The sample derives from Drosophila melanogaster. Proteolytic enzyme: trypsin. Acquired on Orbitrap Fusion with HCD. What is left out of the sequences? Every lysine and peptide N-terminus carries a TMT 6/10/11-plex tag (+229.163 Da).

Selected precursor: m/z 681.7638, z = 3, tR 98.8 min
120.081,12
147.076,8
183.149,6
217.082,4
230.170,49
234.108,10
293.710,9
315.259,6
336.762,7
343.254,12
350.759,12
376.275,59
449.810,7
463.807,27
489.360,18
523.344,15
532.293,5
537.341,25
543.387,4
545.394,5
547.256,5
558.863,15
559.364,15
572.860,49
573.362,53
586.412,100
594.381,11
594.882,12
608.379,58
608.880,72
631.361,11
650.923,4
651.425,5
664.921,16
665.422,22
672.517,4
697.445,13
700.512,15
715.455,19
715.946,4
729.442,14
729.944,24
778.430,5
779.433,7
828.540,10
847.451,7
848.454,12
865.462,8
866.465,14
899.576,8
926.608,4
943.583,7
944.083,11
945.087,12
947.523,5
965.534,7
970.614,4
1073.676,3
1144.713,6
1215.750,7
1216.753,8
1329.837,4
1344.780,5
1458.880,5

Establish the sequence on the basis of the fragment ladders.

The precursor m/z of 681.7638 at charge 3+ translates to a neutral mass of 2042.270 Da.

y ions in order from the C-terminus, measured from water plus a proton (19.018):
y1 376.275: +357.257 = K(+229.16)
y2 489.360: +113.085 = L/I
y3 586.412: +97.052 = P
y4 715.455: +129.043 = E
y5 828.540: +113.085 = L/I
y6 899.576: +71.036 = A
y7 970.614: +71.038 = A
Taking the last y ion from MH+ leaves 1072.66 = a gap of unknown composition

b fragments, read from the N-terminus, starting with one proton (1.007):
b1 343.254: +342.247 = L/I with the terminal +229.16
b2 700.512: +357.258 = K(+229.16)
b4 926.608: +226.096 = a gap, perhaps E + P
b5 1073.676: +147.068 = F
b6 1144.713: +71.037 = A
b7 1215.750: +71.037 = A

From these steps alone: LK[gap 226.096]FAALEPLK. Each L may be isoleucine.

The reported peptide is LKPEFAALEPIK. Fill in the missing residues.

226.096 Da is PE, whose residues add up to 226.095.
The peptide's calculated mass is 2042.275 Da.

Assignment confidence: very high
Annotation: 120.081 -> imm(F); 230.170 -> cleaved tag; 293.710 -> y3(2+); 315.259 -> a1; 343.254 -> b1; 350.759 -> b2(2+); 376.275 -> y1; 463.807 -> b4(2+); 489.360 -> y2; 537.341 -> b5(2+); 572.860 -> b6(2+); 573.362 -> b6(2+) iso1; 586.412 -> y3; 608.379 -> b7(2+); 608.880 -> b7(2+) iso1; 664.921 -> b8(2+); 665.422 -> b8(2+) iso1; 672.517 -> a2; 697.445 -> y4-H2O; 700.512 -> b2; 715.455 -> y4; 729.442 -> b9(2+); 729.944 -> b9(2+) iso1; 828.540 -> y5; 899.576 -> y6; 926.608 -> b4; 970.614 -> y7; 1073.676 -> b5; 1144.713 -> b6; 1215.750 -> b7; 1216.753 -> b7 iso1